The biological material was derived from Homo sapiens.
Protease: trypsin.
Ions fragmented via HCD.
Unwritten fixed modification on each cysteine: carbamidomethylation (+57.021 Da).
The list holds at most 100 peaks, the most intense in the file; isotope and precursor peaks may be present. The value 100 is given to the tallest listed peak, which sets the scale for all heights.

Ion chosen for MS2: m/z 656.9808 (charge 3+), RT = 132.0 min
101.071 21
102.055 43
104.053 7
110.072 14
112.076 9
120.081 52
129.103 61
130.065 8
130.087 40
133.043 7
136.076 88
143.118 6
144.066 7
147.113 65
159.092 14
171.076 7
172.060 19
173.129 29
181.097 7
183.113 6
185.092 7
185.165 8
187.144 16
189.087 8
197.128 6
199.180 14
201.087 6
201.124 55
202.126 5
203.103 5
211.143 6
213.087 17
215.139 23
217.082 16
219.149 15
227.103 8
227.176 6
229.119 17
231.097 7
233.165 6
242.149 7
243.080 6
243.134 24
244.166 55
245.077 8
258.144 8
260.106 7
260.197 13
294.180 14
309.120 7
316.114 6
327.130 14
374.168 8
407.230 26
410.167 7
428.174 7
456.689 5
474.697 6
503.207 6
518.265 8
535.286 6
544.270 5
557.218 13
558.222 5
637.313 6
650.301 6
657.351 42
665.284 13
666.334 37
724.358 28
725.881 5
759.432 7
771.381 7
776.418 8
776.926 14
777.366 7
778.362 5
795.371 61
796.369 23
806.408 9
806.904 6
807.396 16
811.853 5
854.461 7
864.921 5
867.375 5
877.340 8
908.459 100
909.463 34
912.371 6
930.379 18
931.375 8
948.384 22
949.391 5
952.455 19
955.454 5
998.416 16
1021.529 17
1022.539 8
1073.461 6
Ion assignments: 147.113 (y1) | 244.166 (y2) | 407.230 (y3) | 535.286 (y4) | 666.334 (y5) | 795.371 (y6) | 908.459 (y7) | 1021.529 (y8) | 217.082 (b2) | 877.340 (b8) | 948.384 (b9) | 129.103 (y1-H2O) | 130.087 (y1-NH3) | 518.265 (y4-NH3) | 777.366 (y6-H2O) | 327.130 (b3-H2O) | 428.174 (b4-H2O) | 557.218 (b5-H2O) | 930.379 (b9-H2O) | 102.055 (a1) | 189.087 (a2) | 199.180 (internal IL-CO) | 203.103 (internal TE-CO) | 213.087 (internal TE-H2O) | 215.139 (internal LE-CO) | 227.176 (internal IL) | 231.097 (internal TE) | 243.134 (internal LE) | 260.106 (internal MQ) | 374.168 (internal STNA) | 101.071 (imm Q) | 104.053 (imm M) | 136.076 (imm Y) | 558.222 (b5-H2O 13C) | 796.369 (y6 13C) | 909.463 (y7 13C) | 931.375 (b9-H2O 13C) | 949.391 (b9 13C) | 1022.539 (y8 13C)
Likeliest peptide: ESQTESTNAILEMQYPK
Conf.: firm, 99%
Other possibilities: none
Mods: none; Calculated mass: 1967.9146 Da; Error: +3.0 ppm; Intensity explained: 58%; Bonds covered: 10 of 16; Taxon: Homo sapiens; Precursor neutral mass: 1967.921 Da; Order not shown by the fragments: E1-S2, Q3-N8